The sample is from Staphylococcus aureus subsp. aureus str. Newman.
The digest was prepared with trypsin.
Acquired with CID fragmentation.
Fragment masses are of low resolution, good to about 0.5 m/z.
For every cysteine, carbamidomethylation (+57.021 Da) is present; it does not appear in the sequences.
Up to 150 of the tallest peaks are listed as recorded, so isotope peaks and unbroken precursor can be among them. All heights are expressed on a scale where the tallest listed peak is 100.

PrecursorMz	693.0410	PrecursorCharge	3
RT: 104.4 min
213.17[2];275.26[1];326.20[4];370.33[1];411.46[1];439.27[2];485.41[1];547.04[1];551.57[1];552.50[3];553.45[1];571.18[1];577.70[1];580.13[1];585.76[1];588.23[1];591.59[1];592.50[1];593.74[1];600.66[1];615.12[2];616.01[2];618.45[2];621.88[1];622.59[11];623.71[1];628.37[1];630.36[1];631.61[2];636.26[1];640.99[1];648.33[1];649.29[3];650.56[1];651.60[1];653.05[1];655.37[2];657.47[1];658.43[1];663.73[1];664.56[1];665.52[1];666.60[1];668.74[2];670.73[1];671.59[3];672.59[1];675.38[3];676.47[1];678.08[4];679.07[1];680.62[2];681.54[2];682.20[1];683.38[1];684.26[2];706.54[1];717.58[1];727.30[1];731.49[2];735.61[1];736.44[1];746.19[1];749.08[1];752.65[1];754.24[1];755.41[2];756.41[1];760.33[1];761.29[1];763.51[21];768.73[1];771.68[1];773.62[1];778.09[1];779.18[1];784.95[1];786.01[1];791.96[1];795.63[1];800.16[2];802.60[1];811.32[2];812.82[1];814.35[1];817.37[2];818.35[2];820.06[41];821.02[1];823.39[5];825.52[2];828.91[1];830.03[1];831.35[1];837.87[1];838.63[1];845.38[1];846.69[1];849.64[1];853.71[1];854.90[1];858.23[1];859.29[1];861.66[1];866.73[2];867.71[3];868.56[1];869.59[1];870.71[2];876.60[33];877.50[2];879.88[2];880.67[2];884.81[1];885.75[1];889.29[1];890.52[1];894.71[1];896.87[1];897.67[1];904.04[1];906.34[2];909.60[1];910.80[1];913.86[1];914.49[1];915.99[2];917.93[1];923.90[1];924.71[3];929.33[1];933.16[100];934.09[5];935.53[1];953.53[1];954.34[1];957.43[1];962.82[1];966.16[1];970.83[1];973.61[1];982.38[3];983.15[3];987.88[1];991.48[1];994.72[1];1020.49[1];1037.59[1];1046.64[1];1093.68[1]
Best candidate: IVLLLNDNNNK[Label:13C(6)15N(2)]FWDNTK[Label:13C(6)15N(2)]
Estimated probability: 0.99
Next best: n/a
Molecular formula: C81[13C]12H145N21[15N]4O28
Theoretical neutral mass: 2076.0975 Da
Bond coverage: 6 of 16
Source protein: Uncharacterized protein (NWMN_1941, A0A0H3K9I0)
Protein positions: 59-75
Order taken from the database: N6-F12, W13-K17
Fragment annotation: [(671.59, "y5"), (820.06, "y13++"), (876.60, "y14++"), (933.16, "y15++"), (622.59, "y15+++"), (982.38, "y16++"), (326.20, "b3"), (552.50, "b5"), (763.51, "y12++ or b7-H2O"), (553.45, "b5 M+1"), (672.59, "y5 M+1")]